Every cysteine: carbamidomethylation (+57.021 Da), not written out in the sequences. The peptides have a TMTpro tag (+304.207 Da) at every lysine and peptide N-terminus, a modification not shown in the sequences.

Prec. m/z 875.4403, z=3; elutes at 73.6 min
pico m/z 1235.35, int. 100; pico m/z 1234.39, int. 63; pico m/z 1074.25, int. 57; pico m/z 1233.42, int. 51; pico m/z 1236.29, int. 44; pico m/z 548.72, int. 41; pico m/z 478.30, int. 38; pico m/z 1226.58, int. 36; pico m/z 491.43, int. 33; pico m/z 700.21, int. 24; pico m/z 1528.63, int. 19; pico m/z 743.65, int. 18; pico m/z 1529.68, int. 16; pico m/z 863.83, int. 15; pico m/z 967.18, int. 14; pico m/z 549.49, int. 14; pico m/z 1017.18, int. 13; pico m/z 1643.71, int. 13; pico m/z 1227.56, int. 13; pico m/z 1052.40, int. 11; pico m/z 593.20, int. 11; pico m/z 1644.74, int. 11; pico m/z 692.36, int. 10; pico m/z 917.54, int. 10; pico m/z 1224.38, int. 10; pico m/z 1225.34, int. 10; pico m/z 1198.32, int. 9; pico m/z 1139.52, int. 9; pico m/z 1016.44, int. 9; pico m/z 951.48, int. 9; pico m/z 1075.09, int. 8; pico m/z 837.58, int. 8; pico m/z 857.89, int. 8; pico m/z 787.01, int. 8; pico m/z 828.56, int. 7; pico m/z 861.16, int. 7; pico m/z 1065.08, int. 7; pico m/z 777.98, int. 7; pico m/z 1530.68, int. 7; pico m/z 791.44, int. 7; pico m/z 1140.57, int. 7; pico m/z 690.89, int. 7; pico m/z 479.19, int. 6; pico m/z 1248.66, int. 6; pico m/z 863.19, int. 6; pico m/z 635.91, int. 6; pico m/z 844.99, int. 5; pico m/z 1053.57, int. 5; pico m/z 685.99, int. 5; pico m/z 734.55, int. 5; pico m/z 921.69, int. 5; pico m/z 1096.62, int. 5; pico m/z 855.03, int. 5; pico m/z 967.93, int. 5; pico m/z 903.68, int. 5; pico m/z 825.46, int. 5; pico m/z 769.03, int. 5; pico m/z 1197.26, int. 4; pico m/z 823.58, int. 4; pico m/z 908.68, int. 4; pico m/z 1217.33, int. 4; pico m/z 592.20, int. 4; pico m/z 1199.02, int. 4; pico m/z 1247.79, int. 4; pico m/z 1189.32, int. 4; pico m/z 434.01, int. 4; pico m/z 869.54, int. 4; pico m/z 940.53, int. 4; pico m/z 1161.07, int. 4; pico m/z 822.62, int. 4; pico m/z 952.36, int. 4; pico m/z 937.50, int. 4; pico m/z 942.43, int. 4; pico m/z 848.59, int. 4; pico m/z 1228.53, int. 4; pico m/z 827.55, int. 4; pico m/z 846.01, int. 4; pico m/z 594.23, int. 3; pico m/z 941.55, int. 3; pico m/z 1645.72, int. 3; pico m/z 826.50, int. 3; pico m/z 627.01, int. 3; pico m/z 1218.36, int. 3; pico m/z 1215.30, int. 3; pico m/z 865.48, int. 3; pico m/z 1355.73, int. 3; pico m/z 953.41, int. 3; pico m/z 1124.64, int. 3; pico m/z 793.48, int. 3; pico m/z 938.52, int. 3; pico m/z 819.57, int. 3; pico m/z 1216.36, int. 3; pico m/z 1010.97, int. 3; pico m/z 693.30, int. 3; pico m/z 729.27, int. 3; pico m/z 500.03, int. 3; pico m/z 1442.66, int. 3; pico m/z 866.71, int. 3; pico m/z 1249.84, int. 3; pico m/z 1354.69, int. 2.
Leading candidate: KEDDSSQSSTCVVDTTTR [0.99]
Elemental formula: C93[13C]14H180N26[15N]4O43S; Monoisotopic mass: 2623.2892 Da; Error: +3.7 ppm; Backbone bonds with an ion: 12 of 17; Protein: Transmembrane protein 201 (TMEM201, Q5SNT2); Protein's organism: Homo sapiens; Neutral mass: 2623.299 Da; Order not shown by the fragments: K1-D3, T16-R18
Annotated peaks:
478.30 y4
479.19 y4 isotope
491.43 b3^2
548.72 b4^2
593.20 y5
594.23 y5 isotope
692.36 y6
693.30 y6 isotope
700.21 b7^2
743.65 b8^2
787.01 b9^2
791.44 y7
837.58 b10^2
848.59 b2-18
917.54 b11^2
951.48 y8
952.36 y8 isotope
967.18 b12^2
1016.44 b13^2
1052.40 y9
1053.57 y9 isotope
1074.25 b14^2
1096.62 b4
1124.64 b15^2
1139.52 y10
1140.57 y10 isotope
1226.58 y11
1227.56 y11 isotope
1354.69 y12
1528.63 y14
1529.68 y14 isotope
1643.71 y15
1644.74 y15 isotope

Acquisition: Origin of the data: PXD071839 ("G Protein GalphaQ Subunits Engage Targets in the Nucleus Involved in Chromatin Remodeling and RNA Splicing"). The sample is from Homo sapiens. Sample conditions: strain: HEK293A; material: cells; extract: streptavidin pulldown of biotinylated proteins; multiplexed conditions: Galphaq(Q209L)-TurboID, Galphaq(wild type)-TurboID, TurboID-CaaX control. Digestion protease: trypsin. MS instrument: Orbitrap Fusion | fragmentation: CID. Fragment tolerance: 0.5 m/z.